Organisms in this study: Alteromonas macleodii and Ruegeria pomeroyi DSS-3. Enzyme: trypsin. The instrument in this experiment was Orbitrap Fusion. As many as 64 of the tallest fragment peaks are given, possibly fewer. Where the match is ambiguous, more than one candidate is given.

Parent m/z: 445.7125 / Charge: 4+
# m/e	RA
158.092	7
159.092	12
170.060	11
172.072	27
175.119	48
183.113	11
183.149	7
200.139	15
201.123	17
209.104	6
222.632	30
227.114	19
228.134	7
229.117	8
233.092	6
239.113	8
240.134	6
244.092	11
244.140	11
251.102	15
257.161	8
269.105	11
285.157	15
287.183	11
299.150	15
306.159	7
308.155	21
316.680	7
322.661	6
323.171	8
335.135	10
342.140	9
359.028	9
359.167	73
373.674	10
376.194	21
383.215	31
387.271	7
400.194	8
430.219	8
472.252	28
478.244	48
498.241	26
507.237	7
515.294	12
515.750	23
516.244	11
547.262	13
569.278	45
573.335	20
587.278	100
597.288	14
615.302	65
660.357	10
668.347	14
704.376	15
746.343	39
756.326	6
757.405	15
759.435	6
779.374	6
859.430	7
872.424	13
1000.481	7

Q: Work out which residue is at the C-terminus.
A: R (arginine).

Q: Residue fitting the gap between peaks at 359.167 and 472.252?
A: A difference of 113.085 is observed; it matches leucine or isoleucine (L/I), residue mass 113.084.

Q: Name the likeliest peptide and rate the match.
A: SRDIDYGNLMHTAMR (99%)

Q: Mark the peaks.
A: 587.278 = b5, 359.167 = b3, 615.302 = y5, 175.119 = y1, 478.244 = y4, 746.343 = y6, 472.252 = b4, 172.072 = int(GN), 515.750 = y9++, 308.155 = y5++, 227.114 = b2-NH3, 299.150 = y5-H2O++, 200.139 = int(NL-CO), 285.157 = int(GNL), 269.105 = int(MH), 244.140 = b2, 373.674 = y6++, 335.135 = int(YGN), 342.140 = b3-NH3, 430.219 = y7++, 239.113 = int(HT), 859.430 = y7, 158.092 = y1-NH3, 507.237 = y9-NH3++, 306.159 = y2, 228.134 = int(NL)
Further peaks fit a co-eluting peptide: IDQRFPLDQVADAHR (4+, m/z 445.98): 229.117 = b2, 383.215 = y3, 498.241 = y4, 569.278 = y5, 668.347 = y6